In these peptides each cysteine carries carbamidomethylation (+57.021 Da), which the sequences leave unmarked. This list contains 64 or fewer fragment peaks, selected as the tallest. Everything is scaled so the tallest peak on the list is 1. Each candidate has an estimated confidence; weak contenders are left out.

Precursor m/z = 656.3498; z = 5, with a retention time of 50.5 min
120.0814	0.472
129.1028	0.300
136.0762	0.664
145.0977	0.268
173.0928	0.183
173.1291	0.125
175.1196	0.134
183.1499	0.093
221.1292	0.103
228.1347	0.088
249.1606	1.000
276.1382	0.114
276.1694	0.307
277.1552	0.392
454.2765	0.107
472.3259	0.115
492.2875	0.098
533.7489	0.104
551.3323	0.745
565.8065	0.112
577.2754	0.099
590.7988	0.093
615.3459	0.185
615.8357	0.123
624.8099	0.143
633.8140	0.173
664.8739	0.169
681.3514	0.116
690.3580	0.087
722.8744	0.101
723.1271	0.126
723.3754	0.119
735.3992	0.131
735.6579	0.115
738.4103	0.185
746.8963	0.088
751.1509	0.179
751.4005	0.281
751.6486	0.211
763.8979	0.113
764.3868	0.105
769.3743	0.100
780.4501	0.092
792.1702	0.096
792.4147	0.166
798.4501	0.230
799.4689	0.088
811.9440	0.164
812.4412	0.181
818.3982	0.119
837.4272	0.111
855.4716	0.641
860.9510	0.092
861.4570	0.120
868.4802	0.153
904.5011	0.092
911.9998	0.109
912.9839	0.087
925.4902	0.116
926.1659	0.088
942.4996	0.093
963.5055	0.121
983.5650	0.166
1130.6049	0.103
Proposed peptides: {"IYLNGDGTGRGTHLSLFFVVM[+15.9949]KGPNDALLR": 0.99}
Formula: C147H233N41O42S | Precursor mass error: +1.5 ppm | Intensity explained: 48% | Cleavages seen: 15 of 29 | Observed mass: 3276.713 Da
Annotation: 175.1196 (y1) | 472.3259 (y4) | 798.4501 (y7) | 855.4716 (y8) | 983.5650 (y9) | 492.2875 (y9++) | 1130.6049 (y10) | 565.8065 (y10++) | 615.3459 (y11++) | 664.8739 (y12++) | 738.4103 (y13++) | 811.9440 (y14++) | 868.4802 (y15++) | 911.9998 (y16++) | 925.4902 (y26+++) | 963.5055 (y27+++) | 277.1552 (b2) | 249.1606 (a2) | 228.1347 (LN internal) | 276.1382 (M[+15.9949]K internal) | 120.0814 (F immonium) | 136.0762 (Y immonium) | 812.4412 (y14++ iso1)

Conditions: The specimen is from Homo sapiens. Digestion: trypsin. Fragmentation method: HCD.